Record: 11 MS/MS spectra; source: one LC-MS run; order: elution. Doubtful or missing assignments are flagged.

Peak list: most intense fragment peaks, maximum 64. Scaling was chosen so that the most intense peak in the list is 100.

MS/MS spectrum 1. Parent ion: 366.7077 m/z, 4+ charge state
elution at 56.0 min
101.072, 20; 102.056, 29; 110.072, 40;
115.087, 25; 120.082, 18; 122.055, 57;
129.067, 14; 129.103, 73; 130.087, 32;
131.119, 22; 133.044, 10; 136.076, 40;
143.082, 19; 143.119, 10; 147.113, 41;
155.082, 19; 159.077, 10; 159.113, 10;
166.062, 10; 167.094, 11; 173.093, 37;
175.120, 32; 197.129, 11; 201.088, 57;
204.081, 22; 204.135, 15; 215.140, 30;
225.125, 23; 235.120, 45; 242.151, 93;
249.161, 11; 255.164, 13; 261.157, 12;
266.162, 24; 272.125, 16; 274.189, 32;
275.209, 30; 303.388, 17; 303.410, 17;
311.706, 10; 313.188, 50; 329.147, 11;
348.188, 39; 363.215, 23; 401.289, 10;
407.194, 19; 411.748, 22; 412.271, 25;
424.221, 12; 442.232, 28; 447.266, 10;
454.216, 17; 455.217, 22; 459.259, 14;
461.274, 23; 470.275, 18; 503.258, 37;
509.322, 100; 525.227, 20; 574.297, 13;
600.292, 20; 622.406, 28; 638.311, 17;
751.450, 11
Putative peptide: LQAEQAAELPHKK with an M+1 precursor
Est. probability: 99%
Theoretical neutral mass: 1461.7940 Da; Explained intensity: 45%
Assignments:
y1 +K	147.113
y2 +K	275.209
y3 +H	412.271
y4 +P	509.322
y4²⁺	255.164
y5 +L	622.406
y5²⁺	311.706
y6 +E	751.450
y7²⁺ +A	411.748
y8²⁺ +A	447.266
b2 +LQ	242.151
b3 +A	313.188
b4 +E	442.232
y1-H2O	129.103
y1-NH3	130.087
b2-NH3	225.125
b4-H2O	424.221
int. AAE	272.125
int. QAE	329.147
int. PHK	363.215
Q immonium	101.072
E immonium	102.056
H immonium	110.072

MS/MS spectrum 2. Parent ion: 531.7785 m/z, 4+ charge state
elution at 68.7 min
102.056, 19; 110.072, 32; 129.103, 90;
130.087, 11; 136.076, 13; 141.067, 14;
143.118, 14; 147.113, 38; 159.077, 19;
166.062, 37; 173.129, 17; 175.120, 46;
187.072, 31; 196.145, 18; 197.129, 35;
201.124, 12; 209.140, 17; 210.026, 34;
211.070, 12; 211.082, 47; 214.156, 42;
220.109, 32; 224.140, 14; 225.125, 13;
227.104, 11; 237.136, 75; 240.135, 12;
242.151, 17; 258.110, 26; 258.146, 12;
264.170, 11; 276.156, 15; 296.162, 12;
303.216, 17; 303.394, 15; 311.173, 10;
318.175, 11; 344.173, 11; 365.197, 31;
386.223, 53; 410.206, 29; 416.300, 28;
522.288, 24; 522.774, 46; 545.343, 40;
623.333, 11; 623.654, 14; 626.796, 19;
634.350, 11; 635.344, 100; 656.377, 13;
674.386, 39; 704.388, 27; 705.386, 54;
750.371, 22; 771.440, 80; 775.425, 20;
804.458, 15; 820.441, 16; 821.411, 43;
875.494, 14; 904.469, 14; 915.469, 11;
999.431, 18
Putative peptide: VHQLSDEEKADVPEEIKR with an M+2 precursor
Est. probability: 99%
Theoretical neutral mass: 2121.0702 Da; Explained intensity: 30%
Assignments:
y1 +R	175.120
y2 +K	303.216
y3 +I	416.300
y4 +E	545.343
y5 +E	674.386
y6 +P	771.440
y6²⁺	386.223
b2 +VH	237.136
b3 +Q	365.197
b11²⁺	626.796
y4-H2O²⁺	264.170
y5-H2O	656.377
a2	209.140
E immonium	102.056
H immonium	110.072

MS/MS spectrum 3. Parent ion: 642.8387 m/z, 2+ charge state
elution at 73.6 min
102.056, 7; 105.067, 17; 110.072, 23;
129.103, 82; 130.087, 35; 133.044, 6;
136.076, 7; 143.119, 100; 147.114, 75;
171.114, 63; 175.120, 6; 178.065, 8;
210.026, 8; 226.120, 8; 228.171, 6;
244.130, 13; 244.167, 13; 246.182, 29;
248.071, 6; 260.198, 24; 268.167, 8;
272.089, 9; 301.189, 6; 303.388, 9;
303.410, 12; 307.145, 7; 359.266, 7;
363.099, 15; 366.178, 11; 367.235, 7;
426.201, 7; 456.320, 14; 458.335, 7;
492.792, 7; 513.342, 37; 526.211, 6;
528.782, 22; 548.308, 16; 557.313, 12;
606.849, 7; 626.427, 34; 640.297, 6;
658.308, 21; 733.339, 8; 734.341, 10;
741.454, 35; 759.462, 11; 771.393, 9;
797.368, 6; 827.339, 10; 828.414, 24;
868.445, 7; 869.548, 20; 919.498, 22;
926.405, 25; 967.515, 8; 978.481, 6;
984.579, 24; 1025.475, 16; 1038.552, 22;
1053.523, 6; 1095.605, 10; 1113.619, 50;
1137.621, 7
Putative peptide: LDHC[Carbamidomethyl]VSDVVIK
Est. probability: 75%
Assignments:
y1 +K	147.114
y2 +I	260.198
y3 +V	359.266
y4 +V	458.335
y7 +VSD	759.462
y8 +C[Carbamidomethyl]	919.498
y9²⁺ +H	528.782
b3 +LDH	366.178
b4 +C[Carbamidomethyl]	526.211
b7 +VSD	827.339
b8 +V	926.405
b9 +V	1025.475
y1-H2O	129.103
y1-NH3	130.087
y7-H2O	741.454
y9-H2O	1038.552
H immonium	110.072
C(cam) immonium	133.044

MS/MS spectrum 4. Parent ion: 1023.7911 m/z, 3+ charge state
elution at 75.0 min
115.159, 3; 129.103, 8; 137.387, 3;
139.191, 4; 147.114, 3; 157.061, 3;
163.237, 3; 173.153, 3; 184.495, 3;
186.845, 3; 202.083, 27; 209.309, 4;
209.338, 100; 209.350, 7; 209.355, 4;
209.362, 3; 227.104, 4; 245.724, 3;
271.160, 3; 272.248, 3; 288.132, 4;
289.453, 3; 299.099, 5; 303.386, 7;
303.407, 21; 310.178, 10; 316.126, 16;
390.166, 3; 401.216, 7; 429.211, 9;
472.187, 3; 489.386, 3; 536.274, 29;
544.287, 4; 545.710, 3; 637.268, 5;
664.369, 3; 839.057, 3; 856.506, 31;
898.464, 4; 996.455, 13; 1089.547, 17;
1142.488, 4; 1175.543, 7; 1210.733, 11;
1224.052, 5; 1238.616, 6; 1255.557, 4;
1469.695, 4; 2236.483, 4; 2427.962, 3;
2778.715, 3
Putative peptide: SNNLEC[Carbamidomethyl]VTVC[Carbamidomethyl]HM[Oxidation]HTEGPGEYAKPEYK with an M+3 precursor
Est. probability: 90%
Theoretical neutral mass: 3065.3317 Da; Explained intensity: 30%
Assignments:
y1 +K	147.114
y2 +Y	310.178
y4 +PE	536.274
y5 +K	664.369
y7 +YA	898.464
y11	1238.616
b2 +SN	202.083
b3 +N	316.126
b4 +L	429.211
y1-H2O	129.103
b3-NH3	299.099
a3	288.132
a4	401.216
int. PEY	390.166

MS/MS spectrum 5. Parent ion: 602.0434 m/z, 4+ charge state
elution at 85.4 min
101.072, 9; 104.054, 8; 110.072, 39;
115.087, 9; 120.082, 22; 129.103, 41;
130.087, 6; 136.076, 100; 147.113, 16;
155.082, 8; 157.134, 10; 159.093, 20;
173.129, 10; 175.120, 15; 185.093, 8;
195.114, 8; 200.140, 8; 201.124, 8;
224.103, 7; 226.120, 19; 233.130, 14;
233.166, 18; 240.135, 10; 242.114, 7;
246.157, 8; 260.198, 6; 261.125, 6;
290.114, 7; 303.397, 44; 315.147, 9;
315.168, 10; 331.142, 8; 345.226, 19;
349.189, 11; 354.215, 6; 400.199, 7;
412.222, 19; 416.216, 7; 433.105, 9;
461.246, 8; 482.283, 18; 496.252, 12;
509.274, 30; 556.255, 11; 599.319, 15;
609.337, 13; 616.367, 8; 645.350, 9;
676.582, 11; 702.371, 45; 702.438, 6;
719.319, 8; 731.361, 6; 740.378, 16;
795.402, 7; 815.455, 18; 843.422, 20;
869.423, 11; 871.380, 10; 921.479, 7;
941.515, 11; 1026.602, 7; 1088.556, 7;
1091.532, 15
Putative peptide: YPSGWQPQKEDGSELGYHVAR with an M+1 precursor
Est. probability: 99%
Theoretical neutral mass: 2403.1244 Da; Explained intensity: 43%
Assignments:
y1 +R	175.120
y2 +A	246.157
y3 +V	345.226
y4 +H	482.283
y5 +Y	645.350
y6 +G	702.371
y7 +L	815.455
y10 +GSE	1088.556
y15²⁺	843.422
b2 +YP	261.125
b6	719.319
a2	233.130
int. PSG-H2O	224.103
int. PSG	242.114
int. SGW	331.142
int. PQK	354.215
int. YHV	400.199
int. PSGWQ	556.255
Q immonium	101.072
H immonium	110.072
Y immonium	136.076
W immonium	159.093

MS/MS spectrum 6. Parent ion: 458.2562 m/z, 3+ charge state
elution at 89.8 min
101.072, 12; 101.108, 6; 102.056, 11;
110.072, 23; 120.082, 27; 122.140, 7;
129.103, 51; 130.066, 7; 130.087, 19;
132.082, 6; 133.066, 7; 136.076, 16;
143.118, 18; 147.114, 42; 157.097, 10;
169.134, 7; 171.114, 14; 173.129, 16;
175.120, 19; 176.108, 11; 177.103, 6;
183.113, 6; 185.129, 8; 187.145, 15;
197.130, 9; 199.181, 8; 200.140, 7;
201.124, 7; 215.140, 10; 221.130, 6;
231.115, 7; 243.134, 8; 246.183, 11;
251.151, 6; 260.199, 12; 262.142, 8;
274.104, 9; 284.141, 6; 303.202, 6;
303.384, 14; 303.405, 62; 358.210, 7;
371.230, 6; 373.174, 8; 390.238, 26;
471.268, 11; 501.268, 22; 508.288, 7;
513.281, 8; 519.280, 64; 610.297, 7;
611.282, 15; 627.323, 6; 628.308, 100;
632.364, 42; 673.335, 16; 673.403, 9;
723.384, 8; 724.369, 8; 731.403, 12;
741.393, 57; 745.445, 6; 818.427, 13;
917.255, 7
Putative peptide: QRIN[Deamidated]DLIESGVK
Est. probability: 90%
Competing matches: Q[Deamidated]RINDLIESGVK (10%)
The peaks do not settle the modification site.
Theoretical neutral mass: 1371.7358 Da; Precursor error: +8.0 ppm; Explained intensity: 55%
Assignments (top candidate):
y1 +K	147.114
y2 +V	246.183
y3 +G	303.202
y4 +S	390.238
y5 +E	519.280
y6 +I	632.364
y7 +L	745.445
b4	513.281
b5 +D	628.308
b6 +L	741.393
y1-H2O	129.103
y1-NH3	130.087
y5-H2O	501.268
b5-H2O	610.297
b5-NH3	611.282
b6-H2O	723.384
b6-NH3	724.369
a1	101.072
int. GV	157.097
int. IE-CO	215.140
int. IE	243.134
int. ESG	274.104
int. ESGV	373.174
K immonium	101.108
E immonium	102.056

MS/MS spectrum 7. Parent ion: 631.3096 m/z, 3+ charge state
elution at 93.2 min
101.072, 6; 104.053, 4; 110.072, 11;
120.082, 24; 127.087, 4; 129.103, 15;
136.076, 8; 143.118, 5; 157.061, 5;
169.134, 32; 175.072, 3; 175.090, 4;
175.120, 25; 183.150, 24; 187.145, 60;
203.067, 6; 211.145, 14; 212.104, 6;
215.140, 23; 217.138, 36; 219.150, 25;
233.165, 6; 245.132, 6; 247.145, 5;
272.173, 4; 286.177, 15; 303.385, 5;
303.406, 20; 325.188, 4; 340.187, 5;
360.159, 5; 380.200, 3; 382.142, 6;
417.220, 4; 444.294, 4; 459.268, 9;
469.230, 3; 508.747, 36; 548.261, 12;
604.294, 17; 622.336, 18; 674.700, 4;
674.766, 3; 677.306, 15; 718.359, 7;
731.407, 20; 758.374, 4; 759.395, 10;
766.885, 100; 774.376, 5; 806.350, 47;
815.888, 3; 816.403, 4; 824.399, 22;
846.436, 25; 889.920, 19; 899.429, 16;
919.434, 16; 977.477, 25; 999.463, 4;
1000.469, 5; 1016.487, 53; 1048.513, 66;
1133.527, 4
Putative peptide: no peptide assigned

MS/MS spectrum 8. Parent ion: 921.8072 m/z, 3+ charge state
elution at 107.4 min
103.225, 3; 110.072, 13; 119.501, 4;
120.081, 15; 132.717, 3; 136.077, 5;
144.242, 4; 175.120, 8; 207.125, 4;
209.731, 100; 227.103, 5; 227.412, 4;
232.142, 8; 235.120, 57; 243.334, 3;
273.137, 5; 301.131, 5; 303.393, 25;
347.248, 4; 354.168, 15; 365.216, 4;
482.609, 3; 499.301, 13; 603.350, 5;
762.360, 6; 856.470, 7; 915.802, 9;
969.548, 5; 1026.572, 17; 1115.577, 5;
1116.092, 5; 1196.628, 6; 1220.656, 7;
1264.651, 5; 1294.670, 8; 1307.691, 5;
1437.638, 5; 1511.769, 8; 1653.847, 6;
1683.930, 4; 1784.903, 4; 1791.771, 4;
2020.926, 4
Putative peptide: HPHYSNLFIAAGFSGHGIQQTPAVGR with an M+1 precursor
Est. probability: 90%
Theoretical neutral mass: 2761.3837 Da; Explained intensity: 50%
Assignments:
y1 +R	175.120
y2 +G	232.142
y5 +PAV	499.301
y8 +QQT	856.470
y9 +I	969.548
y10 +G	1026.572
y12 +GH	1220.656
y13 +S	1307.691
y15 +GF	1511.769
y17 +AA	1653.847
y24²⁺	1264.651
b2 +HP	235.120
b3-H2O	354.168
a2	207.125
precursor-NH3³⁺	915.802
int. HY-CO	273.137
int. HY	301.131
H immonium	110.072
F immonium	120.081
Y immonium	136.077

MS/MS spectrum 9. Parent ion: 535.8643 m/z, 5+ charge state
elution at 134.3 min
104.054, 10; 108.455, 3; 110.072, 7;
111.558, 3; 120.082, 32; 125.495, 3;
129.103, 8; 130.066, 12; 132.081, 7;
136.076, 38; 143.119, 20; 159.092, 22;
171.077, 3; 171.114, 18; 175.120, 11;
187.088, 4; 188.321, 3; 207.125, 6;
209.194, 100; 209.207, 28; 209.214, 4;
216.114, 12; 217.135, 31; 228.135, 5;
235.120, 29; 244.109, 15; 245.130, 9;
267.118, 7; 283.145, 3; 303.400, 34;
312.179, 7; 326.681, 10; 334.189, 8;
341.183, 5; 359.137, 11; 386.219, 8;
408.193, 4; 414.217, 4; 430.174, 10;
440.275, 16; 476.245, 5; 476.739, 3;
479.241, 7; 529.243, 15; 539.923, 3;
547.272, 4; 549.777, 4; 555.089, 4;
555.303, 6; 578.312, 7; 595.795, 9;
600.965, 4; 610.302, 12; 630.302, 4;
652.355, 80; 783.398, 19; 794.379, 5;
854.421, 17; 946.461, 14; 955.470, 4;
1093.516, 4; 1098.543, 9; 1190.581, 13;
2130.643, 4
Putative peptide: VAGWDTPFPHVFEPFYMPDKHR with an M+2 precursor
Est. probability: 99%
Theoretical neutral mass: 2672.2634 Da; Explained intensity: 64%
Assignments:
y1 +R	175.120
y2 +H	312.179
y3 +K	440.275
y4 +D	555.303
y5 +P	652.355
y5²⁺	326.681
y6 +M	783.398
y7 +Y	946.461
y8²⁺ +F	547.272
y9 +P	1190.581
y9²⁺	595.795
b2 +VA	171.114
b3 +G	228.135
b4 +W	414.217
b5 +D	529.243
a2	143.119
a4	386.219
int. PH-CO	207.125
int. GW-CO	216.114
int. PF-CO	217.135
int. PH	235.120
int. GW	244.109
int. PF	245.130
int. PHV	334.189
int. PDK	341.183
int. GWD	359.137
int. PFY	408.193
int. AGWD	430.174
int. PFPH	479.241
int. PFPHV	578.312
int. PHVFE	610.302
M immonium	104.054
H immonium	110.072
F immonium	120.082
Y immonium	136.076
W immonium	159.092

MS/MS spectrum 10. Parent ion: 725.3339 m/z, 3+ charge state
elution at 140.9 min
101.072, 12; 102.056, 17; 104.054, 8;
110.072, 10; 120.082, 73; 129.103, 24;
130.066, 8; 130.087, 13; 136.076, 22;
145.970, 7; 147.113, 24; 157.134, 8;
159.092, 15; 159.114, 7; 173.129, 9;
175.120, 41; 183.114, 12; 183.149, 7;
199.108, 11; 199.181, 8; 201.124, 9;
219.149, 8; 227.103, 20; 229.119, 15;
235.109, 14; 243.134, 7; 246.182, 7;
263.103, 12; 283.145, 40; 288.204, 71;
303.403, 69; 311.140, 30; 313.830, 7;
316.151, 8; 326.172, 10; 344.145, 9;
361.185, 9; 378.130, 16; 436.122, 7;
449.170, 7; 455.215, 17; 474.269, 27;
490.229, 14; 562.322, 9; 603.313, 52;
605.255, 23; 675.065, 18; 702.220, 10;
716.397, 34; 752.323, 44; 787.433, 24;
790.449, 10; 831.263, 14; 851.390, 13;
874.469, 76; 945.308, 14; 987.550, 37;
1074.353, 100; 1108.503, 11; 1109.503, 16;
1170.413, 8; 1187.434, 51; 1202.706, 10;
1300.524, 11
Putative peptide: C[Pyro-carbamidomethyl]YEEHENEIISALEADLR
Est. probability: 70%
Assignments:
y1 +R	175.120
y2 +L	288.204
y4 +AD	474.269
y5 +E	603.313
y6 +L	716.397
y7 +A	787.433
y8 +S	874.469
y9 +I	987.550
b3 +C[Pyro-carbamidomethyl]YE	436.122
b5 +EH	702.220
b6 +E	831.263
b7 +N	945.308
b8 +E	1074.353
b9 +I	1187.434
b10 +I	1300.524
b9-NH3	1170.413
int. IS-CO	173.129
int. IS-H2O	183.114
int. IS	201.124
int. DL	229.119
int. EI	243.134
E immonium	102.056
H immonium	110.072
Y immonium	136.076

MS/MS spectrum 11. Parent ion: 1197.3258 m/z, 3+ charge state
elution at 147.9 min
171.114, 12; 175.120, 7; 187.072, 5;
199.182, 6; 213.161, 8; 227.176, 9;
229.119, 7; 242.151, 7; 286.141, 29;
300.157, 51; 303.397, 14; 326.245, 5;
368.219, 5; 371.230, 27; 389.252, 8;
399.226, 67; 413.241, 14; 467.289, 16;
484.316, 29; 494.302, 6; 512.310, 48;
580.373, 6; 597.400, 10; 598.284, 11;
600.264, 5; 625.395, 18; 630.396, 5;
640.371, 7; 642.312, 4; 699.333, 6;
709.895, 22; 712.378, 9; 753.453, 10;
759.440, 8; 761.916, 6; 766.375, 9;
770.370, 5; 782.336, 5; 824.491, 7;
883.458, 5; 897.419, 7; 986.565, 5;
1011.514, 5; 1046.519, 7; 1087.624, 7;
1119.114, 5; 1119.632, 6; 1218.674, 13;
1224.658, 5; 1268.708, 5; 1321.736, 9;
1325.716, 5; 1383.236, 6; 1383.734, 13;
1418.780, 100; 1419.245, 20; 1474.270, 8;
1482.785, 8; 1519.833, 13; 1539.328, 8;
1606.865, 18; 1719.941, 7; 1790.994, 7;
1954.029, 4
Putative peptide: LGEVILQADDVAQAVLYALSTPPHTQVEQITLR with an M+1 precursor
Est. probability: 99%
Theoretical neutral mass: 3587.9199 Da; Explained intensity: 78%
Assignments:
y1 +R	175.120
y3 +TL	389.252
y5 +QI	630.396
y6 +E	759.440
y8 +QV	986.565
y9 +T	1087.624
y11 +PH	1321.736
y12 +P	1418.780
y12²⁺	709.895
y13 +T	1519.833
y14 +S	1606.865
y15 +L	1719.941
y16 +A	1790.994
y17 +Y	1954.029
y20²⁺ +AVL	1119.114
y22²⁺ +AQ	1218.674
y24²⁺ +DV	1325.716
y25²⁺ +D	1383.236
y27²⁺ +QA	1482.785
y28²⁺ +L	1539.328
b2 +LG	171.114
b3 +E	300.157
b4 +V	399.226
b5 +I	512.310
b6 +L	625.395
b7 +Q	753.453
b8 +A	824.491
b12	1224.658
y27-NH3²⁺	1474.270
b5-H2O	494.302
a4	371.230
a5	484.316
a6	597.400
int. GE	187.072
int. IL-CO	199.182
int. VI	213.161
int. IL	227.176
int. EV	229.119
int. LQ	242.151
int. GEV	286.141
int. VIL	326.245
y25²⁺ M+1	1383.734

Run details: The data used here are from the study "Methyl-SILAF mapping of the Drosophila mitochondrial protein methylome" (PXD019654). The sample material stems from Drosophila melanogaster. Digestion enzyme: trypsin. Method used for fragmentation: HCD.